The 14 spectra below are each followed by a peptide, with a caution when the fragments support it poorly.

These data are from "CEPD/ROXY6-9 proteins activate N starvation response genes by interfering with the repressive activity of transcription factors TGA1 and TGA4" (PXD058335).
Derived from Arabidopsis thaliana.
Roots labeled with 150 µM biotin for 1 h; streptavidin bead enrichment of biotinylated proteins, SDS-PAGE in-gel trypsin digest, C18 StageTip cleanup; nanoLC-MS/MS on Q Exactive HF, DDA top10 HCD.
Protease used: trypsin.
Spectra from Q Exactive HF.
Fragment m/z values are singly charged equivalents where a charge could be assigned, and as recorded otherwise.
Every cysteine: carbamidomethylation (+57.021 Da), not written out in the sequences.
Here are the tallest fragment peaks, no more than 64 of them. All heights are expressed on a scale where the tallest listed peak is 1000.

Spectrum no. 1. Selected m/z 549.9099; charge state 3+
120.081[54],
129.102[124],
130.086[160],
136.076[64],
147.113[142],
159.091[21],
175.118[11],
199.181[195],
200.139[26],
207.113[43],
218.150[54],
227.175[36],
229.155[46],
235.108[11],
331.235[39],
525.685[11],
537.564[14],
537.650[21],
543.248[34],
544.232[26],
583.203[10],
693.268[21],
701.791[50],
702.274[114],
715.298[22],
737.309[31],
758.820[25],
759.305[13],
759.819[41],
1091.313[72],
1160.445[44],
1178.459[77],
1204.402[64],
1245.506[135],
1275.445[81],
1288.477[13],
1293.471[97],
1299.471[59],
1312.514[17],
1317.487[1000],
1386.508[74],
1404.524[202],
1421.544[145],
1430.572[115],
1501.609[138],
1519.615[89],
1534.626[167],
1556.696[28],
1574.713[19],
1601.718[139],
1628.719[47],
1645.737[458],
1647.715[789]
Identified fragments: 147.113 [y1], 218.150 [y2], 331.235 [y3], 1178.459 [y9], 1421.544 [y11], 1534.626 [y12], 227.175 [b2], 1317.487 [b10], 1430.572 [b11], 1501.609 [b12], 129.102 [y1-H2O], 130.086 [y1-NH3], 200.139 [y2-H2O], 1160.445 [y9-H2O], 1404.524 [y11-NH3], 702.274 [y11-H2O²⁺], 758.820 [y12-H2O²⁺], 759.305 [y12-NH3²⁺], 1299.471 [b10-H2O], 199.181 [a2], 544.232 [prec-NH3³⁺], 1647.715 [prec], 120.081 [imm. F], 159.091 [imm. W]
What it could be: {"LIQDWFCNSDIAK plus a calcium ion in place of two protons (+37.947 Da), site not determined": "90%"}

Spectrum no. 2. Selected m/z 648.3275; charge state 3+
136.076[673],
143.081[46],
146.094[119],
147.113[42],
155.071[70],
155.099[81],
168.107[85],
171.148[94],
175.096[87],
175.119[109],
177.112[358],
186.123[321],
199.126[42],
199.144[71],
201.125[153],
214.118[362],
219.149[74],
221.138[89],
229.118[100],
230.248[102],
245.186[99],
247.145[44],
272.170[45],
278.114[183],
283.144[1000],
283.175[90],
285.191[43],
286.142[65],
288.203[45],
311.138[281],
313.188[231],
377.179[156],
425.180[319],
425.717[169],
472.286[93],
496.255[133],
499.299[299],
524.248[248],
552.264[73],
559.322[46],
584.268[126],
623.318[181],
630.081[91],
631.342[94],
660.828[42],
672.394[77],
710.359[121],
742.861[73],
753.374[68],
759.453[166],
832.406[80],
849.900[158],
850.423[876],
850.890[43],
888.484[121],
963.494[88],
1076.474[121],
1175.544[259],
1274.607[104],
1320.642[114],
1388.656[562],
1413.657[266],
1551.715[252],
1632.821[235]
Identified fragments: 245.186 [y2], 753.374 [y7], 850.423 [y8], 963.494 [y9], 1320.642 [y12], 1632.821 [y15], 311.138 [b2], 425.180 [b3], 524.248 [b4], 623.318 [b5], 832.406 [y8-H2O], 283.144 [a2], 496.255 [a4], 313.188 [int. NVV], 377.179 [int. YNV], 136.076 [imm. Y]
What it could be: {"FYNVVVEELPSNVADLL with a sodium ion in place of a proton (+21.982 Da) (unlocalised)": "90%"}

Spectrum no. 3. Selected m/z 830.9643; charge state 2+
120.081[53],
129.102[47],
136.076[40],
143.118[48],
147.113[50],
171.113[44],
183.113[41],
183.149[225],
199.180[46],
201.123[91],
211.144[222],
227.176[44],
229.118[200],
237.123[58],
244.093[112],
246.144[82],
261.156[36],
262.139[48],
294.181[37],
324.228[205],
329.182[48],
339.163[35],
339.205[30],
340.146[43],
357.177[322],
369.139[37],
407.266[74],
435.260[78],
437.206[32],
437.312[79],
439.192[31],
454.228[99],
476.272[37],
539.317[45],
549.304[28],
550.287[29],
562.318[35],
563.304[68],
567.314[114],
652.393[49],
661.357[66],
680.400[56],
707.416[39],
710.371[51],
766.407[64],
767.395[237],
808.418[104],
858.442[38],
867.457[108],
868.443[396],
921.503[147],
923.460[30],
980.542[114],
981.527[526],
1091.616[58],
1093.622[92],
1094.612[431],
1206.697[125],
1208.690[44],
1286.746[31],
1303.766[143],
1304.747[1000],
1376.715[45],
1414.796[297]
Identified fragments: 147.113 [y1], 262.139 [y2], 476.272 [y4], 563.304 [y5], 710.371 [y6], 767.395 [y7], 868.443 [y8], 981.527 [y9], 1094.612 [y10], 1304.747 [y12], 229.118 [b2], 357.177 [b3], 454.228 [b4], 567.314 [b5], 680.400 [b6], 129.102 [y1-H2O], 1286.746 [y12-H2O], 1414.796 [y13-H2O], 339.163 [b3-H2O], 340.146 [b3-NH3], 437.206 [b4-NH3], 549.304 [b5-H2O], 550.287 [b5-NH3], 201.123 [a2], 329.182 [a3], 539.317 [a5], 183.149 [int. PI-CO], 199.180 [int. II-CO], 211.144 [int. PI], 227.176 [int. II], 244.093 [int. DQ], 324.228 [int. PII], 339.205 [int. QPI], 437.312 [int. PIIL], 120.081 [imm. F]
What it could be: {"LDQPIILTGFSTLN[+0.9840]K": "95%"}

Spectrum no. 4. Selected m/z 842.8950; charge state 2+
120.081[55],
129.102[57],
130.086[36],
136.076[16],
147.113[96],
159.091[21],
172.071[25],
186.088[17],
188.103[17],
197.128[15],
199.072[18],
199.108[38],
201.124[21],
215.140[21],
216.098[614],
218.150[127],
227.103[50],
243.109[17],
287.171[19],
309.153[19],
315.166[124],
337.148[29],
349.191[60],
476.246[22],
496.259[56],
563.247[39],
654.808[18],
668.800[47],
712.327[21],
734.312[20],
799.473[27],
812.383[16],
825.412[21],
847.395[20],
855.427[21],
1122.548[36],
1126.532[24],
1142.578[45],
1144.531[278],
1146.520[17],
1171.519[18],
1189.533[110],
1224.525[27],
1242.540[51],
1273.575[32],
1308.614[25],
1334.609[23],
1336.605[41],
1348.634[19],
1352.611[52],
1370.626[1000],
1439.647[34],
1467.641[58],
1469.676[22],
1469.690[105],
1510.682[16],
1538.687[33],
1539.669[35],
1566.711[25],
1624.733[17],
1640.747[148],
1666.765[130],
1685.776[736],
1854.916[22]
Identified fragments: 147.113 [y1], 218.150 [y2], 349.191 [y3], 496.259 [y4], 712.327 [y6], 825.412 [y7], 1122.548 [y10], 1273.575 [y11], 1370.626 [y12], 1469.690 [y13], 216.098 [b2], 315.166 [b3], 563.247 [b5], 1189.533 [b11], 1336.605 [b12], 1467.641 [b13], 1538.687 [b14], 129.102 [y1-H2O], 130.086 [y1-NH3], 201.124 [y2-NH3], 1352.611 [y12-H2O], 1566.711 [y14-NH3], 199.072 [b2-NH3], 1171.519 [b11-H2O], 188.103 [a2], 287.171 [a3], 1308.614 [a12], 1439.647 [a13], 1510.682 [a14], 197.128 [int. VP], 120.081 [imm. F]
What it could be: {"TNVPEPAELSEFMAK with a sodium ion in place of a proton (+21.982 Da); the site is not settled": "90%"}

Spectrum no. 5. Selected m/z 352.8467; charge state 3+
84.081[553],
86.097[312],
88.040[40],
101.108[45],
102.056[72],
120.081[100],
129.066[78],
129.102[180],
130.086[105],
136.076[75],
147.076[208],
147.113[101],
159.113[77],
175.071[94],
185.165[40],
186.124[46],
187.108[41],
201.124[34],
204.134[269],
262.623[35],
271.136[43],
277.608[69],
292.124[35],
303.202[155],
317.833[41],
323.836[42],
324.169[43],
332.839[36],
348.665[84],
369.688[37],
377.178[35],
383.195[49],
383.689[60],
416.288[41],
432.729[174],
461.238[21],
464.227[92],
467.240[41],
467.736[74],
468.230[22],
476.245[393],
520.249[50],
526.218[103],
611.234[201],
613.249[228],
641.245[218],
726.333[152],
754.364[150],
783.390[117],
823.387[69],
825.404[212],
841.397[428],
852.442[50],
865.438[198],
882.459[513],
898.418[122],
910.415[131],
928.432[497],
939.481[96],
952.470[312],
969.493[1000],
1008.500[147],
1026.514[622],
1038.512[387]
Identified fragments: 147.113 [y1], 204.134 [y2], 303.202 [y3], 416.288 [y4], 783.390 [y7], 882.459 [y8], 969.493 [y9], 323.836 [y9³⁺], 175.071 [b2], 641.245 [b6], 910.415 [b9], 129.102 [y1-H2O], 130.086 [y1-NH3], 186.124 [y2-H2O], 187.108 [y2-NH3], 383.195 [y7-H2O²⁺], 383.689 [y7-NH3²⁺], 865.438 [y8-NH3], 432.729 [y8-H2O²⁺], 952.470 [y9-NH3], 476.245 [y9-H2O²⁺], 147.076 [a2], 613.249 [a6], 201.124 [int. SI], 84.081 [imm. K-NH3], 86.097 [imm. L/I], 101.108 [imm. K], 324.169 [y9³⁺ 13C]
What it could be: {"SSVLESIVGK with a calcium ion in place of two protons (+37.947 Da) (unlocalised)": "90%"}

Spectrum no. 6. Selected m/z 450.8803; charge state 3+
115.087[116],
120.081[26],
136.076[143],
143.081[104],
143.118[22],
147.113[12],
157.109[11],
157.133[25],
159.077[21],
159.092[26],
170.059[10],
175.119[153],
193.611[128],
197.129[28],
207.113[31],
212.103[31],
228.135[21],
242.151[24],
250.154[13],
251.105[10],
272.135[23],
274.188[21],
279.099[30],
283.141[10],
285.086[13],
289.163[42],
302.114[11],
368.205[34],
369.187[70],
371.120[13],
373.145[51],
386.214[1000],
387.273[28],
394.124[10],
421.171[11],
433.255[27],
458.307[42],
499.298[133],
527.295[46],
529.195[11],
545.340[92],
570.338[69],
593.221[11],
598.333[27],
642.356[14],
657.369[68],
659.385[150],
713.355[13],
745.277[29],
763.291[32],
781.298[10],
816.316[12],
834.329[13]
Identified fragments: 175.119 [y1], 289.163 [y2], 386.214 [y3], 193.611 [y3²⁺], 499.298 [y4], 250.154 [y4²⁺], 570.338 [y5], 657.369 [y6], 143.081 [b2], 421.171 [b4], 593.221 [b6], 781.298 [b8], 157.109 [y1-H2O], 272.135 [y2-NH3], 368.205 [y3-H2O], 369.187 [y3-NH3], 763.291 [b8-H2O], 834.329 [b9-H2O], 115.087 [a2], 159.077 [int. GT], 212.103 [int. PN], 251.105 [int. YD-CO], 279.099 [int. YD], 394.124 [int. YDN[+0.9840]], 136.076 [imm. Y]
What it could be: {"AAYDN[+0.9840]GTSAIPNR": "95%"}

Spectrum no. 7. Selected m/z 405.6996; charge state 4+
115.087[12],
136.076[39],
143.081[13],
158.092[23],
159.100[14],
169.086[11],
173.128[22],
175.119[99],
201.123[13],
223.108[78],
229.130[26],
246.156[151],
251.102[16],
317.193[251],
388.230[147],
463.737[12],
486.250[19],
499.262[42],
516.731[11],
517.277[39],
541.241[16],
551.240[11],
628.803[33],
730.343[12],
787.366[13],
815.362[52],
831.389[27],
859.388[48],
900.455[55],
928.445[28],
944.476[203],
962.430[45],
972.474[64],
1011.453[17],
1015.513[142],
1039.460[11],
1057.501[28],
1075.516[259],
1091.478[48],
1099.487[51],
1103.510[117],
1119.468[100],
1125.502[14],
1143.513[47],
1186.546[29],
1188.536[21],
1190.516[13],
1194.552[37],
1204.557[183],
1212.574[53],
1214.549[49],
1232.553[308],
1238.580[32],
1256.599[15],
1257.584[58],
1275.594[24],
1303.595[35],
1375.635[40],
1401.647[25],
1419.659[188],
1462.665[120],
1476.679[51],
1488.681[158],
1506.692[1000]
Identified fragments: none
What it could be: none found

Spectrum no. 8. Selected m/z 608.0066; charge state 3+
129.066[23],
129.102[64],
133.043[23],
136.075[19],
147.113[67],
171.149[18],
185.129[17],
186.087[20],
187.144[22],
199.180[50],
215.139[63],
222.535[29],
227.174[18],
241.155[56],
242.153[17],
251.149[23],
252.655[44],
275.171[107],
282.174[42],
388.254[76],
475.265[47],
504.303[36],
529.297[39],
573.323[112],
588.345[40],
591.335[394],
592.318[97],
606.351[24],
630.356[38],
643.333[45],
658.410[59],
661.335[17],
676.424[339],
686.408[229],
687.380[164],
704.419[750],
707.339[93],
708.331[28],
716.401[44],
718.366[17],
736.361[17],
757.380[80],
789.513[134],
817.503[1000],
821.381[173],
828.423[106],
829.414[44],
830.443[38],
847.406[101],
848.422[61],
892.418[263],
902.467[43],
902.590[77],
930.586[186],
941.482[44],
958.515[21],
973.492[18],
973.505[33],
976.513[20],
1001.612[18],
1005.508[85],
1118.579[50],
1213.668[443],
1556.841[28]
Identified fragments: 147.113 [y1], 388.254 [y4], 707.339 [y7], 821.381 [y8], 892.418 [y9], 1005.508 [y10], 1118.579 [y11], 504.303 [b4], 252.655 [b4²⁺], 591.335 [b5], 704.419 [b6], 817.503 [b7], 930.586 [b8], 129.102 [y1-H2O], 757.380 [y8-CH4SO], 828.423 [y9-CH4SO], 573.323 [b5-H2O], 686.408 [b6-H2O], 1213.668 [b11-NH3], 676.424 [a6], 789.513 [a7], 902.590 [a8], 185.129 [int. IA], 186.087 [int. AN], 199.180 [int. IL-CO], 227.174 [int. IL], 251.149 [int. IH]
What it could be: {"RPIHSILIANN[+0.9840]GM[+15.9949]AAVK": "99%"}

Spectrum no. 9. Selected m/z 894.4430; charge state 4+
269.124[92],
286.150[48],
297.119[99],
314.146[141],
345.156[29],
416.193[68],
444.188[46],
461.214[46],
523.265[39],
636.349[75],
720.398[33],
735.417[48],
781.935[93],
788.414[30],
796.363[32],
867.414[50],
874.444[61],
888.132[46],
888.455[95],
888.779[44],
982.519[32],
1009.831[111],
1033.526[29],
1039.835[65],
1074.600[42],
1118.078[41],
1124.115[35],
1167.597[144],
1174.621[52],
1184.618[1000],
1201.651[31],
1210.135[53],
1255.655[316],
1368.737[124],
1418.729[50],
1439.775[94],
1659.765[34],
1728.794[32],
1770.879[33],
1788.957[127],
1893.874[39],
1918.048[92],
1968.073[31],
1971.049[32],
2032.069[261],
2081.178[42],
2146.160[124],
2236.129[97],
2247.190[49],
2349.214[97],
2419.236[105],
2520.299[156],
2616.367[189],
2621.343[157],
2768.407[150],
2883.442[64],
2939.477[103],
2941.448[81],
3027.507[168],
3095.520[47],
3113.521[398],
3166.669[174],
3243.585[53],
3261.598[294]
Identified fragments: 523.265 [y4], 636.349 [y5], 735.417 [y6], 1184.618 [y10], 1255.655 [y11], 1368.737 [y12], 1439.775 [y13], 720.398 [y13²⁺], 1118.078 [y20²⁺], 1174.621 [y21²⁺], 2419.236 [y22], 1210.135 [y22²⁺], 2520.299 [y23], 2621.343 [y24], 874.444 [y24³⁺], 2768.407 [y25], 2883.442 [y26], 3027.507 [y28], 1009.831 [y28³⁺], 3261.598 [y30], 314.146 [b4], 461.214 [b5], 1167.597 [y10-NH3], 3243.585 [y30-H2O], 297.119 [b4-NH3], 444.188 [b5-NH3], 286.150 [a4]
What it could be: {"GNAAFSSGDFTTAIN[-17.0265]HFTEAIALAPTNHVLFSNR": "50%"}

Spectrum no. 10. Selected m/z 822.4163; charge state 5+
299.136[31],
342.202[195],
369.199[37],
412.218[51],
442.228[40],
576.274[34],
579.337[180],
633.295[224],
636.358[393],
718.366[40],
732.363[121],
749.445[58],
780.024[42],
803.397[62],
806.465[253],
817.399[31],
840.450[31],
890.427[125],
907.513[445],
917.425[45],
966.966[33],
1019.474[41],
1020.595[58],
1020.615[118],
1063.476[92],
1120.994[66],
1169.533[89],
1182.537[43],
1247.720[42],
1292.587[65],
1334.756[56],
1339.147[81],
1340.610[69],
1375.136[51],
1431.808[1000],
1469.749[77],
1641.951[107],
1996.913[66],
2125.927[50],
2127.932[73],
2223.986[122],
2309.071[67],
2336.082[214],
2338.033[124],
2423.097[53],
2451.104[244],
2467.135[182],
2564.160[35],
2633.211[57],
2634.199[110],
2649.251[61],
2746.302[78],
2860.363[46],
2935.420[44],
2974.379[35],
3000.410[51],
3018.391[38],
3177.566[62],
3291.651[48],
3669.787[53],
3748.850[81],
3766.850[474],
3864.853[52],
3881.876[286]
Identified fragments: 369.199 [y3], 579.337 [y5], 636.358 [y6], 749.445 [y7], 806.465 [y8], 907.513 [y9], 1020.595 [y10], 1247.720 [y13], 1334.756 [y14], 1431.808 [y15], 1641.951 [y17], 3291.651 [y31], 3669.787 [y35], 3766.850 [y36], 3881.876 [y37], 342.202 [b3], 817.399 [b8], 966.966 [b18²⁺], 1169.533 [b21²⁺], 2467.135 [b22], 2564.160 [b23], 1339.147 [b24²⁺], 3748.850 [y36-H2O], 3864.853 [y37-NH3], 299.136 [int. PSGG], 412.218 [int. PSGGI]
What it could be: {"LLDPGSSFLELSQLAGHELYEEPLPSGGIITGIGPIHGR with a calcium ion in place of two protons (+37.947 Da) (unlocalised)": "40%"}

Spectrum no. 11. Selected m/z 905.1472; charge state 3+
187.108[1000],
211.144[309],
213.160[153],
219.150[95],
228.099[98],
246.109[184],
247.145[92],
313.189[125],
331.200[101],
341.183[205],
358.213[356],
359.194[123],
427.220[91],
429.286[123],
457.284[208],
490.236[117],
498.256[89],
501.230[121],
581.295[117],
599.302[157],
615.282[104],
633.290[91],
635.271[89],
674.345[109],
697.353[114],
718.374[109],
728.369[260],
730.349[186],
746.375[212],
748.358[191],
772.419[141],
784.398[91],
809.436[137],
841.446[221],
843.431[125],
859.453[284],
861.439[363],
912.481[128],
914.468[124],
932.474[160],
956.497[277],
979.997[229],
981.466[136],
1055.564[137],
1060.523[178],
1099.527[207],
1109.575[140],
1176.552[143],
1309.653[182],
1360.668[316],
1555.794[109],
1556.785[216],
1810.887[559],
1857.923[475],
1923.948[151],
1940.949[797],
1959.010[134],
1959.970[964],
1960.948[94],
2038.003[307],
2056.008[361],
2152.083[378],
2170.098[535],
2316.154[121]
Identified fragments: 187.108 [y2], 246.109 [b3], 359.194 [b4], 490.236 [b5], 633.290 [b6], 746.375 [b7], 859.453 [b8], 1555.794 [b15], 228.099 [b3-H2O], 341.183 [b4-H2O], 615.282 [b6-H2O], 728.369 [b7-H2O], 841.446 [b8-H2O], 912.481 [b9-H2O], 1940.949 [b19-NH3], 2038.003 [b20-NH3], 331.200 [a4], 358.213 [int. PLF], 427.220 [int. DTPL], 457.284 [int. PLFV], 498.256 [int. PVSVD], 599.302 [int. PVSVDT]
What it could be: {"SGTIME[+14.0157]LLAEDGKPVSVDTPLFVIAP": "40%"}

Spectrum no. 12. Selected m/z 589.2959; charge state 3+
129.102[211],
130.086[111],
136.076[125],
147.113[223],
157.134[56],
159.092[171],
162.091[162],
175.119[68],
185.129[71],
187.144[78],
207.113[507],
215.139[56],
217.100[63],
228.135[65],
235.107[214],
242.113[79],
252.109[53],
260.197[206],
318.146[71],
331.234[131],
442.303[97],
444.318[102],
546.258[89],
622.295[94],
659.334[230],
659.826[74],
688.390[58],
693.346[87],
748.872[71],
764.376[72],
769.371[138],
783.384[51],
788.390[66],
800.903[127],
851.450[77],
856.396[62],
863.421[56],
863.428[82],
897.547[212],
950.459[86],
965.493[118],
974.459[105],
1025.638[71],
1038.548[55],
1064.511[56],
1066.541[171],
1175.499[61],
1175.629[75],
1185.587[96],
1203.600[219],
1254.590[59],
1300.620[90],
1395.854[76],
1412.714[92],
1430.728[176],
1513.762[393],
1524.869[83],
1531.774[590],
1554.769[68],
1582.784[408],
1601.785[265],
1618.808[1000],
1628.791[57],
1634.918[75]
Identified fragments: 147.113 [y1], 260.197 [y2], 331.234 [y3], 444.318 [y4], 688.390 [y6], 851.450 [y7], 965.493 [y8], 1066.541 [y9], 1203.600 [y10], 1430.728 [y12], 1531.774 [y13], 1618.808 [y14], 235.107 [b2], 129.102 [y1-H2O], 130.086 [y1-NH3], 1185.587 [y10-H2O], 1300.620 [y11-NH3], 1412.714 [y12-H2O], 1513.762 [y13-H2O], 800.903 [y14-H2O²⁺], 217.100 [b2-H2O], 318.146 [b3-H2O], 546.258 [b5-NH3], 783.384 [b7-H2O], 207.113 [a2], 157.134 [int. LA-CO], 185.129 [int. LA], 187.144 [int. TL-CO], 215.139 [int. TL], 228.135 [int. LN], 252.109 [int. NH], 136.076 [imm. Y]
What it could be: {"FSTLNHTNYS[+27.9949]ELALK": "90%"}

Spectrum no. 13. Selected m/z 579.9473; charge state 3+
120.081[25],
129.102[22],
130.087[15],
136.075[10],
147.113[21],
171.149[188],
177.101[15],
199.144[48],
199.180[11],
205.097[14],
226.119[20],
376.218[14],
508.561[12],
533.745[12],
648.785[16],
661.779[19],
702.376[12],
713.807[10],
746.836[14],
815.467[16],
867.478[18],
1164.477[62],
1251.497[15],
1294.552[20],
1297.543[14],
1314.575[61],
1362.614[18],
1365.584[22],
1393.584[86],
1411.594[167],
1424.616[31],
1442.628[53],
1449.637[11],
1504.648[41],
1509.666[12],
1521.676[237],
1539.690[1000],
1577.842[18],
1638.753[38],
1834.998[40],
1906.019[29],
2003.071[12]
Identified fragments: 147.113 [y1], 376.218 [y4], 1314.575 [y12], 1442.628 [y13], 1539.690 [y14], 1638.753 [y15], 199.144 [b2], 1362.614 [b12], 1449.637 [b13], 129.102 [y1-H2O], 130.087 [y1-NH3], 1297.543 [y12-NH3], 648.785 [y12-H2O²⁺], 1424.616 [y13-H2O], 1521.676 [y14-H2O], 171.149 [a2], 226.119 [int. PQ], 120.081 [imm. F]
What it could be: {"VVPQAGQVWFPDSAAK and a calcium ion in place of two protons (+37.947 Da), position not fixed by the fragments": "40%"}

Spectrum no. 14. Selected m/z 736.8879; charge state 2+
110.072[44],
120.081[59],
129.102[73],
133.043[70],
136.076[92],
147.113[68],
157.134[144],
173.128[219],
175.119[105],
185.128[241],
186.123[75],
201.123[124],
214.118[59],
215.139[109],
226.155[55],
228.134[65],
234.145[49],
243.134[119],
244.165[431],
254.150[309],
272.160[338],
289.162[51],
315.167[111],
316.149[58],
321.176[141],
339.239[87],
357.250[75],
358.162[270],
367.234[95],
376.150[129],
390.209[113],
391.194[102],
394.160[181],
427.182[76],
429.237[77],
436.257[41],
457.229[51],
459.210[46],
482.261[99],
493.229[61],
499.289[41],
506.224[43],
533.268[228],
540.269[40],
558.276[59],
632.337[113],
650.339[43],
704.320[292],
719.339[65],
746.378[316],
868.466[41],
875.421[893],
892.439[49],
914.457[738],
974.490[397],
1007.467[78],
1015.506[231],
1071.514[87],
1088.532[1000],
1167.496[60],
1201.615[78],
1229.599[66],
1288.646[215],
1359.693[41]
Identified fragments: 175.119 [y1], 289.162 [y2], 390.209 [y3], 533.268 [y4], 632.337 [y5], 746.378 [y6], 875.421 [y7], 974.490 [y8], 1088.532 [y9], 1201.615 [y10], 1288.646 [y11], 1359.693 [y12], 185.128 [b2], 272.160 [b3], 499.289 [b5], 1071.514 [y9-NH3], 254.150 [b3-H2O], 367.234 [b4-H2O], 482.261 [b5-NH3], 157.134 [a2], 244.165 [a3], 173.128 [int. SI-CO], 186.123 [int. NV-CO], 201.123 [int. SI], 214.118 [int. NV], 215.139 [int. VE[+14.0157]-CO], 228.134 [int. IN], 243.134 [int. VE[+14.0157]], 315.167 [int. SIN]
What it could be: {"LASINVENVE[+14.0157]TNR": "90%"}